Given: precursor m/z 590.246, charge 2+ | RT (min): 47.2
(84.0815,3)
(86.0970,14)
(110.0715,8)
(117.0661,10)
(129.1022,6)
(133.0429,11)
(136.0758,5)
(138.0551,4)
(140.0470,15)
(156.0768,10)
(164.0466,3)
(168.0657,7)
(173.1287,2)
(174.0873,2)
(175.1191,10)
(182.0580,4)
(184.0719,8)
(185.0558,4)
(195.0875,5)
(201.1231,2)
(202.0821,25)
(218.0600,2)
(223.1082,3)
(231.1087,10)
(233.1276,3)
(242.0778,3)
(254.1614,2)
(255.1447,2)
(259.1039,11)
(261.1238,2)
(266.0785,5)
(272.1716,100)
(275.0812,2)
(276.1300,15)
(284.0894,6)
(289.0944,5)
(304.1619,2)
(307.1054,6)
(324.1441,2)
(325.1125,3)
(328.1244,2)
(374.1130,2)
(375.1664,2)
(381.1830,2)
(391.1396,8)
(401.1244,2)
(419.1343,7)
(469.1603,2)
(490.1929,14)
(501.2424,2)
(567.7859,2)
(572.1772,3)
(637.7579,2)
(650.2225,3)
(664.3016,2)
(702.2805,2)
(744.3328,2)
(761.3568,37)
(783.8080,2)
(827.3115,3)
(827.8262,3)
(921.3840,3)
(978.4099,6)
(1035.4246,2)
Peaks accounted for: 175.1191 y1; 272.1716 y2; 501.2424 y4; 664.3016 y5; 761.3568 y6; 381.1830 y6(2+); 921.3840 y7; 978.4099 y8; 1035.4246 y9; 202.0821 b2; 259.1039 b3; 419.1343 b4; 254.1614 y2-H2O; 255.1447 y2-NH3; 324.1441 y5-NH3(2+); 744.3328 y6-NH3; 184.0719 b2-H2O; 401.1244 b4-H2O; 117.0661 a1; 174.0873 a2; 231.1087 a3; 391.1396 a4; 218.0600 GC[Carbamidomethyl] internal; 233.1276 PY-CO internal; 261.1238 PY internal; 275.0812 GGC[Carbamidomethyl] internal; 375.1664 PYN internal; 490.1929 PYND internal; 133.0429 imm(C(cam)); 136.0758 imm(Y)
Putative peptide: [Carbamidomethyl]-SGGC[Carbamidomethyl]PYNDPR [85%]
PTMs: carbamidomethylation on the N-terminus and carbamidomethylation on C4
Explained intensity: 65%
Bonds covered: 8 of 9
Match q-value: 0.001

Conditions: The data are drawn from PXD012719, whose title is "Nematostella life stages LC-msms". The sample was sourced from Nematostella vectensis. Digestion enzyme: trypsin. Measured on Q Exactive (HCD).